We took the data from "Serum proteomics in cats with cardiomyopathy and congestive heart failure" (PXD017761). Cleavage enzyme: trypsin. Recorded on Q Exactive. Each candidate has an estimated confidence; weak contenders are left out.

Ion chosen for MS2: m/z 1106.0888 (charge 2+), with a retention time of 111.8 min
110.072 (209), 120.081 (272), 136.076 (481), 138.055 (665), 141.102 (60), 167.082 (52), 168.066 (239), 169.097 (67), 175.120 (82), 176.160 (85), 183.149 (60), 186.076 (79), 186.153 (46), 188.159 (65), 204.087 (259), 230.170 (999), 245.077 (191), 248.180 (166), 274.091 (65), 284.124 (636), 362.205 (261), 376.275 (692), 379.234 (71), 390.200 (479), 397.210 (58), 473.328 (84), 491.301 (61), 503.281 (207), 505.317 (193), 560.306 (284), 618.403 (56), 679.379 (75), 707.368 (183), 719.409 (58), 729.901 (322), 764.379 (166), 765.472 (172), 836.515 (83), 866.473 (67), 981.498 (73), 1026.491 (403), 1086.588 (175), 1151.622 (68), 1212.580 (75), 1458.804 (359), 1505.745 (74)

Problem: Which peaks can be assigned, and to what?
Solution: 120.081 imm(F); 136.076 imm(Y); 230.170 whole tag; 362.205 a1; 376.275 y1; 390.200 b1; 503.281 b2; 505.317 y2; 560.306 b3; 618.403 y3; 679.379 a4; 707.368 b4; 765.472 y4; 836.515 y5; 1026.491 b7; 1086.588 y7; 1212.580 b9

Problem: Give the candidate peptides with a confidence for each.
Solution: (tmt)-C(cam)LGFGFDVSYAFLEK(tmt)
ID confidence: 0.99

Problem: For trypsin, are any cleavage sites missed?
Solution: There are none.

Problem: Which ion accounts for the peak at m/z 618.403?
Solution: Peak at m/z 618.403, assigned y3: the last 3 residues (LEK), charge 1+.

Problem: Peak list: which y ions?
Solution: y1, y2, y3, y4, y5 and y7.